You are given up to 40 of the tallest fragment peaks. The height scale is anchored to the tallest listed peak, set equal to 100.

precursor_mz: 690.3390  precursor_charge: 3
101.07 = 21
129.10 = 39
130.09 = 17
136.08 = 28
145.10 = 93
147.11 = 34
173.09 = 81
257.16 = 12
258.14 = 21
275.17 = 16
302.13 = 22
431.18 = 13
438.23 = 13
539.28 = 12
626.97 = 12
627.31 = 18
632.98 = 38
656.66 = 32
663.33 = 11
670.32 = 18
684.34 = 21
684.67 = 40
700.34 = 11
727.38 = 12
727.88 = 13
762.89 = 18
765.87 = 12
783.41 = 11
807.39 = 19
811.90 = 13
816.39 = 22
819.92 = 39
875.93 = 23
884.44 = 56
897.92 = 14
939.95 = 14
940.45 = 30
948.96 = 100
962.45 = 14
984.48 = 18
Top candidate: TAEENAKREQEIMTYQK
Match confidence: 99%
Alternative assignments: none in contention
Chemical formula: C86H141N25O32S | Calculated monoisotopic mass: 2067.9895 Da | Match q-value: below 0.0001 | Protein match: Outer membrane chaperone Skp (OmpH) (Celly_1948, F0RD69) | Position in protein: 82-98 | Protein's organism: Cellulophaga lytica | Order not shown by the fragments: R8-E11
Identified fragments:
948.96 → y15(2+)
145.10 → a2
173.09 → b2
884.44 → y14(2+)
684.67 → p-17(3+)
129.10 → y1-18
819.92 → y13(2+)
632.98 → y15(3+)
147.11 → y1
656.66 → y16(3+)
940.45 → y15-17(2+)
136.08 → immonium Y
875.93 → y14-17(2+)
816.39 → b14(2+)
302.13 → b3
101.07 → immonium Q
684.34 → p-18(3+)
258.14 → y2-17
807.39 → b14-18(2+)
762.89 → y12(2+)
984.48 → y16(2+)
670.32 → y5
130.09 → y1-17
275.17 → y2
939.95 → y15-18(2+)
897.92 → b15(2+)
727.88 → y11(2+) M+1
431.18 → b4
438.23 → y3
539.28 → y4
727.38 → y11(2+)
765.87 → b13(2+)
257.16 → y2-18
700.34 → b12(2+)
663.33 → y10(2+)
783.41 → y6

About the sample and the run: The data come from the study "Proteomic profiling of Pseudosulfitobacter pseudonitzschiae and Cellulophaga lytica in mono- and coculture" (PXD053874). Organisms in this study: Cellulophaga lytica and Pseudosulfitobacter pseudonitzschiae. Proteolysis was carried out with trypsin. Acquisition details: instrument Orbitrap Exploris 480, fragmentation HCD.